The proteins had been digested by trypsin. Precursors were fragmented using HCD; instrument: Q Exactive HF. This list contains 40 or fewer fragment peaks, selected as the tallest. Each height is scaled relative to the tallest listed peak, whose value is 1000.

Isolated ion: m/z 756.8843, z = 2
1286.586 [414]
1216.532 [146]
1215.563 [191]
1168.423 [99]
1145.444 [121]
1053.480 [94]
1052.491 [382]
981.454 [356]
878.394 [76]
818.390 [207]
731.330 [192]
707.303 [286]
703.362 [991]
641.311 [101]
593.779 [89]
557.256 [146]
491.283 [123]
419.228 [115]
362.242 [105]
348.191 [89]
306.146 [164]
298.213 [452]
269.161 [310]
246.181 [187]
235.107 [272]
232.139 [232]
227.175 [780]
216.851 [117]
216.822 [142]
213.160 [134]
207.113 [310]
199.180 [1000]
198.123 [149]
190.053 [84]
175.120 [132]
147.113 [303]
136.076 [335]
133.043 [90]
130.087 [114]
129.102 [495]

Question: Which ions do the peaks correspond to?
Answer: 147.113 [y1], 362.242 [y3], 491.283 [y4], 703.362 [y6], 818.390 [y7], 981.454 [y8], 1052.491 [y9], 1215.563 [y10], 1286.586 [y11], 227.175 [b2], 298.213 [b3], 129.102 [y1-H2O], 130.087 [y1-NH3], 199.180 [a2], 207.113 [AY-CO internal], 235.107 [AY internal], 306.146 [AYA internal], 348.191 [IAY internal], 419.228 [IAYA internal], 557.256 [PDESK internal], 136.076 [imm(Y)]

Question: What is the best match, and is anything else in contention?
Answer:
1) LIAYAYDPDESKK, probability 99%

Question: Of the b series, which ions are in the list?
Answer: b2 and b3.